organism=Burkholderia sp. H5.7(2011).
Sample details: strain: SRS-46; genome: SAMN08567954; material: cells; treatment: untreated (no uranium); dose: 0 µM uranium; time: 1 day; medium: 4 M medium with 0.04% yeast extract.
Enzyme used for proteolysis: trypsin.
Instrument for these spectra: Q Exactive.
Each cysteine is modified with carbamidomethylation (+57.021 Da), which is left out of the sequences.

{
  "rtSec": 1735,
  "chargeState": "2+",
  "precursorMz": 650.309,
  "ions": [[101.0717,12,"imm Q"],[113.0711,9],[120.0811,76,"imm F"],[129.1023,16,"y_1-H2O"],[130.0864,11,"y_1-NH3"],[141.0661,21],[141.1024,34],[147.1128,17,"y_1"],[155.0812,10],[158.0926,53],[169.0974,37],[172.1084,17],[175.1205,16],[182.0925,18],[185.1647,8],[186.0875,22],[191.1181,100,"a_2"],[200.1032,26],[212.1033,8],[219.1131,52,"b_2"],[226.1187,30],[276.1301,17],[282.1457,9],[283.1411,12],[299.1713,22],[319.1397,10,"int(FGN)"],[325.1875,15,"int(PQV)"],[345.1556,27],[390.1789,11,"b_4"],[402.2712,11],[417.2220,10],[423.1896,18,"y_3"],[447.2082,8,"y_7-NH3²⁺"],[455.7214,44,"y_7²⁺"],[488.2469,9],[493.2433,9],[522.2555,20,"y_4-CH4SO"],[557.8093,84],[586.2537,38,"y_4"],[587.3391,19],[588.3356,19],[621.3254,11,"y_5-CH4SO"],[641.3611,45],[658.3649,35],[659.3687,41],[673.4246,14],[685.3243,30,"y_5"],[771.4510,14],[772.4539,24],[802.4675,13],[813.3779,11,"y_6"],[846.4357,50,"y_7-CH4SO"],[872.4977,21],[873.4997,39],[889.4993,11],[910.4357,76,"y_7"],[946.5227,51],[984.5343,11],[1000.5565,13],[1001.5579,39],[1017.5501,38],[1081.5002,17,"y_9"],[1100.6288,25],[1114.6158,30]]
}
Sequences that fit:
- AFGNPQVYM[Oxidation]EK	near certain, 99%
PTMs: oxidation on M9
Chemical formula: C58H86N14O18S
Cleavages seen: 7 of 10
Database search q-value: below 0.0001
Measured neutral mass: 1298.603 Da
Stretches of unproven order: A1-F2, G3-N4, M9-E10
Probably co-isolated: NAPAGSETAVAALK (2+), giving b_2 186.0875, b_3 283.1411, y_4 402.2712, y_7 673.4246, y_8 802.4675, y_9 889.4993, y_10 946.5227, y_12 1114.6158